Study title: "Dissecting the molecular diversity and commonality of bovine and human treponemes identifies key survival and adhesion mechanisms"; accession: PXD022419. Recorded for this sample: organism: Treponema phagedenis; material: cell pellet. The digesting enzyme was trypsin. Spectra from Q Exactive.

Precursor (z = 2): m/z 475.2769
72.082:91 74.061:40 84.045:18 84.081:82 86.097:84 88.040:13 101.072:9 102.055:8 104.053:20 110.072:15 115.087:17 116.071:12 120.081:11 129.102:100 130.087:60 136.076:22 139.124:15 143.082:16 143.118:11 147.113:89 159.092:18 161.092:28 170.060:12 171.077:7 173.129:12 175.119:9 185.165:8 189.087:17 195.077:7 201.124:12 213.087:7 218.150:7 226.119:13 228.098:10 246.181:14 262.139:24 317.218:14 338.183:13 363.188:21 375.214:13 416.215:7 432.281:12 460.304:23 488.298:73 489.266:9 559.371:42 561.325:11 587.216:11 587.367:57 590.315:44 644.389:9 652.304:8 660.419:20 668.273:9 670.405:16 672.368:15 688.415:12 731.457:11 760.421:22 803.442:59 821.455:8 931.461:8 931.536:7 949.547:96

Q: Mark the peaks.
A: 72.082 imm. V, 74.061 imm. T, 84.081 imm. K-NH3, 86.097 imm. L/I, 88.040 imm. D, 120.081 imm. F, 129.102 y1-H2O, 130.087 y1-NH3, 147.113 y1, 262.139 y2, 363.188 y3, 375.214 b3, 460.304 a4, 488.298 b4, 559.371 a5, 587.367 b5, 660.419 a6, 670.405 b6-H2O, 688.415 b6, 803.442 b7, 949.547 prec

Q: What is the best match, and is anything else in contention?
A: RAFIVTDK [0.99]

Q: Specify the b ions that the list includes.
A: b3, b4, b5, b6 and b7.

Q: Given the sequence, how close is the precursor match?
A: Calculation gives m/z 475.2769, hence an error of 0.0 ppm.

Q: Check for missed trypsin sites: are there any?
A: Number missed: 1, directly after R1.

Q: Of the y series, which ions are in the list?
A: y1, y2 and y3.